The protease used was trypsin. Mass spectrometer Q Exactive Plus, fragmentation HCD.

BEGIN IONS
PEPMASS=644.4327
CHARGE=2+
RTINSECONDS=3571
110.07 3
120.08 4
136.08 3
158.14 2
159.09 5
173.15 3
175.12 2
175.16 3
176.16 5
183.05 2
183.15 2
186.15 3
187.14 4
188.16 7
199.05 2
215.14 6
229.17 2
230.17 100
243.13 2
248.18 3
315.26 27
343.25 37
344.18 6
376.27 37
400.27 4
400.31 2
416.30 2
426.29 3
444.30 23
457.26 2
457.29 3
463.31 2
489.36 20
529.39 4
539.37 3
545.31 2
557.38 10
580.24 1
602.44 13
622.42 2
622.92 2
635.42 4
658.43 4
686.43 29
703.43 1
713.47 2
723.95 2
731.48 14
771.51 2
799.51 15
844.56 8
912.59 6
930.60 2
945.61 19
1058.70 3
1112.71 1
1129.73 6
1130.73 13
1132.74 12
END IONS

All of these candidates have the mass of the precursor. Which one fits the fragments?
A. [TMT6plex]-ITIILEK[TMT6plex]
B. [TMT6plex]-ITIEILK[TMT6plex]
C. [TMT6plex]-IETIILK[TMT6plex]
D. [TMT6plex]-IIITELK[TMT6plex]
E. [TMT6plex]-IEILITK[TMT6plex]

Choose B, [TMT6plex]-ITIEILK[TMT6plex].

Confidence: confident
Assignments:
ion	m/z
whole tag	230.17
b1	343.25
y1	376.27
b4	686.43
a1	315.26
b2	444.30
y2	489.36
y6	945.61
b5	799.51
y4	731.48
y3	602.44
b3	557.38
y5	844.56
int. TIE	344.18
b6	912.59
int. TI	215.14
a3	529.39
a4	658.43
int. TI-CO	187.14
prec-H2O(2+)	635.42
b3-H2O	539.37
b2-H2O	426.29
a5	771.51
int. IE	243.13
a2	416.30
y4-H2O	713.47
int. TIEI	457.26